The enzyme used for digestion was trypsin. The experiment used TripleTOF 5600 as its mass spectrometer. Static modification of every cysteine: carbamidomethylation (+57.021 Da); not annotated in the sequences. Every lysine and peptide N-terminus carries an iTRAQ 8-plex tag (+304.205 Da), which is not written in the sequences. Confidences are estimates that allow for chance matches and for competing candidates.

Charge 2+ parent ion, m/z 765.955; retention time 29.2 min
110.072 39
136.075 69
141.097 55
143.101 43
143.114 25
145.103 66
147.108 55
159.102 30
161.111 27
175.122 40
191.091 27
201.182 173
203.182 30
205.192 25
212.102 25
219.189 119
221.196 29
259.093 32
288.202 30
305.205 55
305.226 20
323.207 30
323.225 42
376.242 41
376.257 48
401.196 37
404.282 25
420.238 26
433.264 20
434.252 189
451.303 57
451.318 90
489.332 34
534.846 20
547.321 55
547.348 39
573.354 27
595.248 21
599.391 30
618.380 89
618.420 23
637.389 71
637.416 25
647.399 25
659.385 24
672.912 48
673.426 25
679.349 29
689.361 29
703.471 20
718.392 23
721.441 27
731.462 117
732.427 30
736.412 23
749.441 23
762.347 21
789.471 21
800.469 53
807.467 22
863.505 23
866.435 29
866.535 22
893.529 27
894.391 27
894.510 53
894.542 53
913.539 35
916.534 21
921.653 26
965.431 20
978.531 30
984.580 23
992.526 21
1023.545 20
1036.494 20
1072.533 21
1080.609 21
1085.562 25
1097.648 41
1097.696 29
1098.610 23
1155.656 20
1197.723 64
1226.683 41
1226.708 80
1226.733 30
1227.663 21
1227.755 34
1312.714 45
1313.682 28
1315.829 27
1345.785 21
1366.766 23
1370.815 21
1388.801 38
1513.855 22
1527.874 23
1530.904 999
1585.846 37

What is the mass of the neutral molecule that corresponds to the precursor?
1529.895 Da [(m/z − 1.00728) × 2].

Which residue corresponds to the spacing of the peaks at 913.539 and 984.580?
The distance between the peaks is 71.041, which fits the residue mass of alanine (A), 71.037.

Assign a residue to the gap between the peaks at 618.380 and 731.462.
The observed gap, 113.082, agrees with the residue mass of leucine or isoleucine (L/I), 113.084.

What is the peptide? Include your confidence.
EIALYWK
Confidence: almost certain

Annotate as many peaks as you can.
136.08 -> immonium Y; 434.25 -> b1; 451.32 -> y1; 547.35 -> b2; 618.38 -> b3; 637.39 -> y2; 731.46 -> b4; 800.47 -> y3; 894.51 -> b5; 913.54 -> y4; 984.58 -> y5; 1080.61 -> b6; 1097.65 -> y6; 1530.90 -> parent

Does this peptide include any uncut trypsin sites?
No, none.